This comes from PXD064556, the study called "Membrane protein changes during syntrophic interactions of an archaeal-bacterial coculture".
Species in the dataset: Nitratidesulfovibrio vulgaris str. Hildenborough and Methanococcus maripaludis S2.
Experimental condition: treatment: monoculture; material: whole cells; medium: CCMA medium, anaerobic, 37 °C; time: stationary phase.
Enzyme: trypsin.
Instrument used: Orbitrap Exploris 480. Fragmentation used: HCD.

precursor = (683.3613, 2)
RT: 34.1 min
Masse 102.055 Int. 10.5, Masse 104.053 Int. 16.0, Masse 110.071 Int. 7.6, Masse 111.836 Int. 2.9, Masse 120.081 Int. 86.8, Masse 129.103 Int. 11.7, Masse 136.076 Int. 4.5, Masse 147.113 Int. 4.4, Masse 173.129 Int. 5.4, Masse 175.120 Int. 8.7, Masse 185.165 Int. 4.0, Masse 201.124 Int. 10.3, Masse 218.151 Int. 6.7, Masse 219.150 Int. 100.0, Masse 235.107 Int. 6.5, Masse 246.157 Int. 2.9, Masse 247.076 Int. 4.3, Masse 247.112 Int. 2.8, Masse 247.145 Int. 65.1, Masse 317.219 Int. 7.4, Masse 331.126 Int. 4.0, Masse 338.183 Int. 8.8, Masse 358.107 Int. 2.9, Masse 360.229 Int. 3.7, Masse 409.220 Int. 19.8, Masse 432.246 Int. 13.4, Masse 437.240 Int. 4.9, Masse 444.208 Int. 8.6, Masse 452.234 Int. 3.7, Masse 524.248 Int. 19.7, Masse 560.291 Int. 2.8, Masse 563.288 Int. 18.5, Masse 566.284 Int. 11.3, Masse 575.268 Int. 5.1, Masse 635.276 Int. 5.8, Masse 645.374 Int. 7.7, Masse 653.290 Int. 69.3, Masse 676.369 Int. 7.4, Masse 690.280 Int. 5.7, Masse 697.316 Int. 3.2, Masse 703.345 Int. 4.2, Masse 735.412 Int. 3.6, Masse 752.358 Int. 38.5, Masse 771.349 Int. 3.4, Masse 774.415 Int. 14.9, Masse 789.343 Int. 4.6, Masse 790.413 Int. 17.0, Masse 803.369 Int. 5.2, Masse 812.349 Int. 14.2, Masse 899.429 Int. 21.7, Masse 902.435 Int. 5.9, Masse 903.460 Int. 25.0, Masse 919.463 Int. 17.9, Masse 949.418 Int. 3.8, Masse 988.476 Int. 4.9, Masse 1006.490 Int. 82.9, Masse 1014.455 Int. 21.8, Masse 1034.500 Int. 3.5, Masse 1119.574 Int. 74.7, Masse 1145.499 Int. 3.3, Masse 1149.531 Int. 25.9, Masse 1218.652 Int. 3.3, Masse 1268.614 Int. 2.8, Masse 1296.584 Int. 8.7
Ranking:
* FVISENIMDVAK (prob. 50%)
* FVISENLMDVAK (prob. 50%)
Fragment annotation for the first candidate: y1 147.113, y2 218.151, y3 317.219, y4 432.246, y5 563.288, y6 676.369, y7 790.413, y8 919.463, y9 1006.490, y10 1119.574, y10^2 560.291, y11 1218.652, b2 247.145, b3 360.229, y1-H2O 129.103, y2-NH3 201.124, y8-NH3 902.435, y9-H2O 988.476, a2 219.150, int. MD 247.076, int. SEN 331.126, int. ISEN 444.208, E immonium 102.055, M immonium 104.053, F immonium 120.081
Probably co-isolated: TVHPPLEEMDFVEDYAR (3+), giving y1 175.120, y2 246.157, b3 338.183, y3 409.220, y4 524.248, b6 645.374, y5 653.290, y6 752.358, b7 774.415, y7 899.429, b8 903.460, y8 1014.455, b9 1034.500, y9 1145.499, b10 1149.531